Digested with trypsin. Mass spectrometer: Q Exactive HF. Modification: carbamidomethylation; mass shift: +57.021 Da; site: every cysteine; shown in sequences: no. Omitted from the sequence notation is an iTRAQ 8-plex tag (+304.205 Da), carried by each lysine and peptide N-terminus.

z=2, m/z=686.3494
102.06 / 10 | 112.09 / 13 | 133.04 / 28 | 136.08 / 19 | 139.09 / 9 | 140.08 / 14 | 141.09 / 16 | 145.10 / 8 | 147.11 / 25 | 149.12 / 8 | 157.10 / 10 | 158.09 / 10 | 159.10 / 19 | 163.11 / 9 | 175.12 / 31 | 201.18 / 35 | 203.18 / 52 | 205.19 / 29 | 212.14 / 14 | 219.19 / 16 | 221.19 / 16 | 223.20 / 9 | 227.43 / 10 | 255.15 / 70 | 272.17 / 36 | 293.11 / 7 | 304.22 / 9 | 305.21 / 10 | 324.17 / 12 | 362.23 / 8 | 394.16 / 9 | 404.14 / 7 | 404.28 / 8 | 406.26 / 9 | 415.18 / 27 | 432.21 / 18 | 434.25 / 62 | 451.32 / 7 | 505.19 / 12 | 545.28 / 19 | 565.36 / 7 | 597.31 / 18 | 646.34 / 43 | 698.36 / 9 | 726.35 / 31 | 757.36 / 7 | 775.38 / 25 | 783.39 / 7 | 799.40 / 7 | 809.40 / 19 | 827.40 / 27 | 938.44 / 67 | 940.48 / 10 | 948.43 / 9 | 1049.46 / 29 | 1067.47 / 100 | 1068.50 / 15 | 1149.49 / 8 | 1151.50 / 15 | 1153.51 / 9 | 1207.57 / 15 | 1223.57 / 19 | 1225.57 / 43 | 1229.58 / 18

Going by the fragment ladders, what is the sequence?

Given a precursor m/z of 686.3494 and a charge of 2+, the neutral mass equals 1370.684 Da.

y ions: C-terminus first, starting mass water plus a proton (19.018):
y1 175.12: +156.10 = R
y2 272.17: +97.05 = P
y3 432.21: +160.04 = C(+57.02)
y4 545.28: +113.07 = L/I
y5 646.34: +101.06 = T
y6 775.38: +129.04 = E
y7 938.44: +163.06 = Y
Last y -> MH+ (whole peptide): 433.25 = E with the terminal +304.21

b ions, from the N-terminus, starting at a proton (1.007):
b1 434.25: +433.24 = E with the terminal +304.21
b2 597.31: +163.06 = Y
b3 726.35: +129.04 = E
b4 827.40: +101.05 = T
b5 940.48: +113.08 = L/I
From the final b ion to the full peptide (MH+, water subtracted): 413.20 = a gap of unknown composition

The match is the peptide EYETLCPR. Its calculated mass is 1370.681 Da. Note that the steps do not separate L from I.

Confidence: 0.99
Identified fragments:
| m/z | ion |
|---|---|
| 102.06 | E immonium |
| 112.09 | R-NH3 immonium |
| 133.04 | C(cam) immonium |
| 136.08 | Y immonium |
| 158.09 | y1-NH3+ |
| 175.12 | y1+ |
| 255.15 | y2-NH3+ |
| 272.17 | y2+ |
| 293.11 | YE internal |
| 305.21 | cleaved tag |
| 394.16 | YET internal |
| 406.26 | a1+ |
| 415.18 | y3-NH3+ |
| 432.21 | y3+ |
| 434.25 | b1+ |
| 545.28 | y4+ |
| 597.31 | b2+ |
| 646.34 | y5+ |
| 698.36 | a3+ |
| 726.35 | b3+ |
| 757.36 | y6-H2O+ |
| 775.38 | y6+ |
| 809.40 | b4-H2O+ |
| 827.40 | b4+ |
| 938.44 | y7+ |
| 940.48 | b5+ |